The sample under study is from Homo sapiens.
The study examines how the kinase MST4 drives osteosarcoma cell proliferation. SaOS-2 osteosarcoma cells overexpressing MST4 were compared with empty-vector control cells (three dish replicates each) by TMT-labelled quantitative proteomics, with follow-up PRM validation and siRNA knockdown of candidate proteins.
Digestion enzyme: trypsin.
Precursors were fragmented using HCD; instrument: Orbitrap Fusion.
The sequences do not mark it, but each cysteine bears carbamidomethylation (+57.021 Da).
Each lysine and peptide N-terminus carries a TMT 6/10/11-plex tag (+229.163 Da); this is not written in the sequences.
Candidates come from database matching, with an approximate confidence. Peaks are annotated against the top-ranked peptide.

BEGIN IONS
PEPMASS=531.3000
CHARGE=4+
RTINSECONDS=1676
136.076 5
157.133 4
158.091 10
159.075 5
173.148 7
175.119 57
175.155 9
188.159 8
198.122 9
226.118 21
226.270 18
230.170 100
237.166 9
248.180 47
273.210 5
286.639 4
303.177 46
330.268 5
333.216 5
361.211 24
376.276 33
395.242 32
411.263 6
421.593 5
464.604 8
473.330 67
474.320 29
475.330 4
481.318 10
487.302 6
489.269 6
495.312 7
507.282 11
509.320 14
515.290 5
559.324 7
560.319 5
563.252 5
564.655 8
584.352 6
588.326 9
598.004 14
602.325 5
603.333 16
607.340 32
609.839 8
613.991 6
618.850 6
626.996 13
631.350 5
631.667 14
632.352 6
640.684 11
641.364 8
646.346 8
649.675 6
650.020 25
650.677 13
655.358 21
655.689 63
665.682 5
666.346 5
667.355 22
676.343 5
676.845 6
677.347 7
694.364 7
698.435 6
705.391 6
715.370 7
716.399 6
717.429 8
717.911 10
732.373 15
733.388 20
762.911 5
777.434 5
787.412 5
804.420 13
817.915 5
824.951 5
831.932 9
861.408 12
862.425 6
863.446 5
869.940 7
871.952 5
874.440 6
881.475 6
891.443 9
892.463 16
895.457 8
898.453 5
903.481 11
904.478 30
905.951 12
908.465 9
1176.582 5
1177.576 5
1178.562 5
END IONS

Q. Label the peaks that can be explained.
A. 175.119 (y1 +R), 303.177 (y2 +Q), 395.242 (y4^2+ +KE), 507.282 (y8^3+), 824.951 (y9^2+ +E), 881.475 (y10^2+ +L), 361.211 (b1 +M), 603.333 (b3 +LE), 732.373 (b4 +E), 861.408 (b5 +E), 609.839 (b6^2+ +K), 667.355 (b7^2+ +D), 607.340 (b9^3+ +KE), 650.020 (b10^3+ +Q), 158.091 (y1-NH3), 333.216 (a1), 230.170 (intact tag)

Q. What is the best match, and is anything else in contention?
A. MLEEEKDKEQR 0.99

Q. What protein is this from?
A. Ubinuclein-1 (UBN1, Q9NPG3), residues 478 to 488.

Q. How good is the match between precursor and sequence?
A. The theoretical m/z is 531.3000, which gives an error of 0.0 ppm.